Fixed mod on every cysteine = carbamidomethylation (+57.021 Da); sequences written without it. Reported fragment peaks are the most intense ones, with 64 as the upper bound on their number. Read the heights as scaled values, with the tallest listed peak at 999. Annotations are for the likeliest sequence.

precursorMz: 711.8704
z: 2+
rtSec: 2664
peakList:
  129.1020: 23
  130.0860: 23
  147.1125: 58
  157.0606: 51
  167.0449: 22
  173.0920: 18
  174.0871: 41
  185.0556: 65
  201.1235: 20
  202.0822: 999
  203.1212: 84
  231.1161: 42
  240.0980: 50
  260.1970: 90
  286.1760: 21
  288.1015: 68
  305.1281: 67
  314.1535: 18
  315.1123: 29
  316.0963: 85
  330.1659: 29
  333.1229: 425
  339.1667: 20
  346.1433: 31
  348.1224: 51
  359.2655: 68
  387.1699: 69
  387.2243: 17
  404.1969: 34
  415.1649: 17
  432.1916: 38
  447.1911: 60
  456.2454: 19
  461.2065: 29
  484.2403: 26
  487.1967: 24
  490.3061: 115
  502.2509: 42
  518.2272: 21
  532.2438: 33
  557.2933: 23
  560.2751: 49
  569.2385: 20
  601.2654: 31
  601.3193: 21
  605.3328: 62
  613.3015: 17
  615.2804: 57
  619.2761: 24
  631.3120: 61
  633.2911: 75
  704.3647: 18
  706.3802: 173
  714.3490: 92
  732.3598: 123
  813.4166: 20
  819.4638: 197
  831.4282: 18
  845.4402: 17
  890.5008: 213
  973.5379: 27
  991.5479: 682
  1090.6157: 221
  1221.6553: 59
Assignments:
| m/z | ion |
|---|---|
| 202.0822 | b2 |
| 991.5479 | y9 |
| 333.1229 | b3 |
| 1090.6157 | y10 |
| 890.5008 | y8 |
| 819.4638 | y7 |
| 706.3802 | y6 |
| 490.3061 | y4 |
| 260.1970 | y2 |
| 316.0963 | b3-NH3 |
| 203.1212 | MV-CO internal |
| 359.2655 | y3 |
| 305.1281 | a3 |
| 185.0556 | b2-NH3 |
| 605.3328 | y5 |
| 447.1911 | TDMV internal |
| 1221.6553 | y11 |
| 147.1125 | y1 |
| 348.1224 | TDM internal |
| 231.1161 | MV internal |
| 174.0871 | a2 |
| 432.1916 | b4 |
| 404.1969 | a4 |
| 346.1433 | DMV internal |
| 461.2065 | LTDM internal |
| 315.1123 | b3-H2O |
| 330.1659 | LTD internal |
| 973.5379 | y9-H2O |
| 129.1020 | y1-H2O |
| 130.0860 | y1-NH3 |
| 286.1760 | TAL internal |
| 201.1235 | VT internal |
| 173.0920 | TA internal |
| 415.1649 | b4-NH3 |
| 387.2243 | TALT internal |
Suggested sequence: SNMVTALTDMVIK [almost certain]
PTMs: none | Chemical formula: C60H107N15O20S2 | Precursor mass error: +0.3 ppm | Share of listed intensity explained: 79% | Bonds covered: 11 of 12 | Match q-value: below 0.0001 | From protein: Chitinase ChiA (chiA, A5FB63) | Location: 1370-1382

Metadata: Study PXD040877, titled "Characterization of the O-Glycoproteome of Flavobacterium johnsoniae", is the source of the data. Sample from Flavobacterium johnsoniae UW101. Peptides were generated by digestion with trypsin. Note that the instrument was Orbitrap Fusion Lumos.